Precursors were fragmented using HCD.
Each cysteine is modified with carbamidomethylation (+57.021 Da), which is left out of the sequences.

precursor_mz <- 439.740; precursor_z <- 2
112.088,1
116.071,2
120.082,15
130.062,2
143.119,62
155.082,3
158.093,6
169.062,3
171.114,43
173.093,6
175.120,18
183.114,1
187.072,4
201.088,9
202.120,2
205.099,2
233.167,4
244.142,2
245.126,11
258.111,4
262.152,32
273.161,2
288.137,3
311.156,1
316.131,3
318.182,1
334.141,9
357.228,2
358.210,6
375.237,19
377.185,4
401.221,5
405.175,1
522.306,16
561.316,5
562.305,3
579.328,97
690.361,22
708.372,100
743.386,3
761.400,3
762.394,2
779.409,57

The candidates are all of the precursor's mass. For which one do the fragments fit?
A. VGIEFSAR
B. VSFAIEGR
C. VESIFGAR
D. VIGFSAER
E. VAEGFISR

The answer is E.

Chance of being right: 90%
Fragment annotation: 708.37 = y6 | 579.33 = y5 | 143.12 = a2 | 779.41 = y7 | 171.11 = b2 | 262.15 = y2 | 690.36 = y6-H2O | 375.24 = y3 | 175.12 = y1 | 522.31 = y4 | 120.08 = imm(F) | 245.13 = y2-NH3 | 334.14 = int. EGF | 201.09 = int. AE | 158.09 = y1-NH3 | 173.09 = int. AE-CO | 358.21 = y3-NH3 | 561.32 = y5-H2O | 258.11 = int. AEG | 187.07 = int. EG | 562.31 = y5-NH3 | 761.40 = y7-H2O | 316.13 = int. EGF-H2O | 169.06 = int. EG-H2O | 205.10 = int. GF | 357.23 = y3-H2O | 244.14 = y2-H2O | 318.18 = int. GFI | 112.09 = imm(R-NH3)